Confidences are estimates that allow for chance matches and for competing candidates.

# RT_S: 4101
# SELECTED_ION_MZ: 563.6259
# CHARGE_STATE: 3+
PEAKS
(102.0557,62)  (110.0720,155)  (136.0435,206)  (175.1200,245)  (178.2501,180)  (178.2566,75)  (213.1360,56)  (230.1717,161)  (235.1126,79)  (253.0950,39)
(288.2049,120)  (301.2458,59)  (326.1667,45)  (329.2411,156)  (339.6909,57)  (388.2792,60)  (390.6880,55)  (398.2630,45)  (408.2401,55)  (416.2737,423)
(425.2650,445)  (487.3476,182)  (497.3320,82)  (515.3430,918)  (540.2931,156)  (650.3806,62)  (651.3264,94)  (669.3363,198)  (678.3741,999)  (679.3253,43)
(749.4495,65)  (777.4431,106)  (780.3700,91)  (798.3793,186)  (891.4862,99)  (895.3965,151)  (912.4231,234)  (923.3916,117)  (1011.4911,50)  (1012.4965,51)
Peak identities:
175.1200  y_1
288.2049  y_2
425.2650  y_3
213.1360  y_3^2
540.2931  y_4
669.3363  y_5
798.3793  y_6
912.4231  y_7
1011.4911  y_8
329.2411  b_1
416.2737  b_2
515.3430  b_3
678.3741  b_4
777.4431  b_5
891.4862  b_6
408.2401  y_3-NH3
651.3264  y_5-H2O
326.1667  y_5-H2O^2
780.3700  y_6-H2O
390.6880  y_6-H2O^2
895.3965  y_7-NH3
398.2630  b_2-H2O
497.3320  b_3-H2O
301.2458  a_1
388.2792  a_2
487.3476  a_3
650.3806  a_4
749.4495  a_5
253.0950  int(DH)
102.0557  imm E
110.0720  imm H
230.1717  intact tag
1012.4965  y_8 iso1
Call: (+229.16)-VSVM(+31.99)VNEEDHLR (very likely, 90%)
Modifications: a TMT 6/10/11-plex tag on the N-terminus and dioxidation on M4
Elemental formula: C67[13C]4H118N19[15N]O25S
Calculated monoisotopic mass: 1687.8402 Da
Explained intensity: 89%
Backbone bonds with an ion: 11 of 11
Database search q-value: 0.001
Source protein: Protein-arginine kinase (mcsB, B8G1T2)
Position in protein: 112-123
Protein's organism: Desulfitobacterium hafniense
Residues whose order the peaks leave open: none

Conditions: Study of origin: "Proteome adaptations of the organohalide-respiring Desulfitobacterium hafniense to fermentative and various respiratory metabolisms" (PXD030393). Species: Desulfitobacterium hafniense DCB-2. Sample details: strain: DCB-2; material: cells; extract: OFF-Gel peptide fraction; fraction: 03. Proteins were digested with trypsin. For these measurements the instrument was Orbitrap Fusion Lumos and fragmentation was done by HCD.